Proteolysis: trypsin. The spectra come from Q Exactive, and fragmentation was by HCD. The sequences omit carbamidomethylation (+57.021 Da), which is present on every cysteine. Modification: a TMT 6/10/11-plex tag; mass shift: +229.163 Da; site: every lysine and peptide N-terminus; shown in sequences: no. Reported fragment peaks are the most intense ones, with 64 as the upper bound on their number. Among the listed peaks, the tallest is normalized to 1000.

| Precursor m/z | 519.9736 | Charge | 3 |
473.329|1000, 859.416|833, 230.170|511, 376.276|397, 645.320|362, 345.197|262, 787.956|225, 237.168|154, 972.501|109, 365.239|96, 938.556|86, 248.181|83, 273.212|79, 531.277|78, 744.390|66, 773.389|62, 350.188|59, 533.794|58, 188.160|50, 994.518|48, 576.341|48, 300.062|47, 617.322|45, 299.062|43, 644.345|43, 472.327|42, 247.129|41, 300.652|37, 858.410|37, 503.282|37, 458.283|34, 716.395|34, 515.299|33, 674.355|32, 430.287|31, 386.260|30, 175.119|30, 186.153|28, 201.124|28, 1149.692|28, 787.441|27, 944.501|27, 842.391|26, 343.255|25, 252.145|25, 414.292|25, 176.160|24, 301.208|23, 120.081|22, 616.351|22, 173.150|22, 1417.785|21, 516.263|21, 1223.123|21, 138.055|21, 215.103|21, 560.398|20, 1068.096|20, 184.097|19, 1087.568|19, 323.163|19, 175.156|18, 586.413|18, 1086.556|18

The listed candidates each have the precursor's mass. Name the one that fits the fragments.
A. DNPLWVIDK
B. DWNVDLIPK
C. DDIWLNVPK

The answer is DWNVDLIPK, option B. Series b and y, matched ions: 2 for A, 10 for B and 4 for C.

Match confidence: very high, 99%
Annotated peaks: y2 473.329, b5 859.416, whole tag 230.170, y1 376.276, b3 645.320, b1 345.197, y2²⁺ 237.168, b6 972.501, b2 531.277, b4 744.390, a3 617.322, a2 503.282, a4 716.395, a6 944.501, b5-NH3 842.391, internal VD 215.103, y3 586.413